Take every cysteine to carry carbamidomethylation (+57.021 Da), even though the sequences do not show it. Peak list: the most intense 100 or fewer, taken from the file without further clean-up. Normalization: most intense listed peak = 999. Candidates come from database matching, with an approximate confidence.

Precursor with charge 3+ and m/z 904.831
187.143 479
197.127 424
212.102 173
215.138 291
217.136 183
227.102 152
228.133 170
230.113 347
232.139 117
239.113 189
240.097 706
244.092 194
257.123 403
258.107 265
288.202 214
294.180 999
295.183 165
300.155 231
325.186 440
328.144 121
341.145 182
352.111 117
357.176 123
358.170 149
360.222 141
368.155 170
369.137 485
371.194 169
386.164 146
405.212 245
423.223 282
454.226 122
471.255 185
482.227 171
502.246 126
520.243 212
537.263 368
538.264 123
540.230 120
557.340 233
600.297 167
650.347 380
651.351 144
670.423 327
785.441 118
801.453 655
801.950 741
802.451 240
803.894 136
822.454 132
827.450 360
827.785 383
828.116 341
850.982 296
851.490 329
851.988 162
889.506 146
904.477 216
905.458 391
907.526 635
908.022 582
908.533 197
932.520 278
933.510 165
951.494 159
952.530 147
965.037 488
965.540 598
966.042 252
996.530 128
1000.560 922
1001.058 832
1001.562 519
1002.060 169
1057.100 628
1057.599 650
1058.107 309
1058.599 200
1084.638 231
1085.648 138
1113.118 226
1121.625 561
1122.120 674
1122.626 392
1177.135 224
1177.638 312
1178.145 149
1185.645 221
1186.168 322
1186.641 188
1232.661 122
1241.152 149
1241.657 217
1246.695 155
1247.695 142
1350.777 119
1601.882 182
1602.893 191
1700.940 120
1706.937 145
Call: LTQQELADLVGAARPVVSTILNEFK (firm)
Elemental formula: C121H202N32O38
Cleavages seen: 15 of 24
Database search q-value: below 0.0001
Organism: Nitrospira moscoviensis
Stretches of unproven order: L1-T2, G11-R14, P15-V17, S18-I20, F24-K25
Peaks accounted for: {"187.143": "a2", "197.127": "b2-H2O", "212.102": "int(TQ-H2O)", "215.138": "b2", "228.133": "int(LN)", "230.113": "int(TQ)", "240.097": "int(QE-H2O)", "244.092": "int(NE)", "257.123": "int(QQ)", "258.107": "int(QE)", "294.180": "y2", "295.183": "y2 isotope", "300.155": "int(LAD)", "325.186": "b3-H2O", "357.176": "int(LNE)", "358.170": "int(TQQ)", "368.155": "int(QQE-H2O)", "371.194": "int(QEL)", "386.164": "int(QQE)", "405.212": "y3-H2O", "423.223": "y3", "454.226": "b4-NH3", "471.255": "b4", "520.243": "y4-NH3", "537.263": "y4", "538.264": "y4 isotope", "600.297": "b5", "650.347": "y5", "651.351": "y5 isotope", "801.453": "y15^2", "801.950": "y15^2 isotope", "802.451": "y15^2 2nd isotope", "850.982": "y16^2", "851.490": "y16^2 isotope", "851.988": "y16^2 2nd isotope", "907.526": "y17^2", "908.022": "y17^2 isotope", "933.510": "y8-H2O", "951.494": "y8", "965.037": "y18^2", "965.540": "y18^2 isotope", "966.042": "y18^2 2nd isotope", "1000.560": "y19^2", "1001.058": "y19^2 isotope", "1001.562": "y19^2 2nd isotope", "1002.060": "y19^2 3rd isotope", "1057.100": "y20^2", "1057.599": "y20^2 isotope", "1058.107": "y20^2 2nd isotope", "1113.118": "y21-NH3^2", "1121.625": "y21^2", "1122.120": "y21^2 isotope", "1122.626": "y21^2 2nd isotope", "1177.135": "y22-NH3^2", "1177.638": "y22-NH3^2 isotope", "1178.145": "y22-NH3^2 2nd isotope", "1185.645": "y22^2", "1241.152": "y23-NH3^2", "1241.657": "y23-NH3^2 isotope", "1246.695": "y11", "1247.695": "y11 isotope", "1601.882": "y15", "1602.893": "y15 isotope", "1700.940": "y16"}

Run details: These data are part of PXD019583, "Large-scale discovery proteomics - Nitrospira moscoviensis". The sample comes from Nitrospira moscoviensis. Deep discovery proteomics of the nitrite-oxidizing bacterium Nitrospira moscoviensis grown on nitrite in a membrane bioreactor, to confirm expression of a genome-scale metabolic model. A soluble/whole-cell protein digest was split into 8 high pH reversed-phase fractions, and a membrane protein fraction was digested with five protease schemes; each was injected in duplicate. Recorded for this sample: run type: fraction series; strain: M-1; genome: NZ_CP011801.1; material: cells; medium: NOB mineral salts medium with nitrite; setting: membrane bioreactor, steady state; extract: soluble protein fraction, high pH reversed-phase fractionated; fraction: high pH fraction 8. Proteolytic enzyme: trypsin. The spectra were recorded on Q Exactive.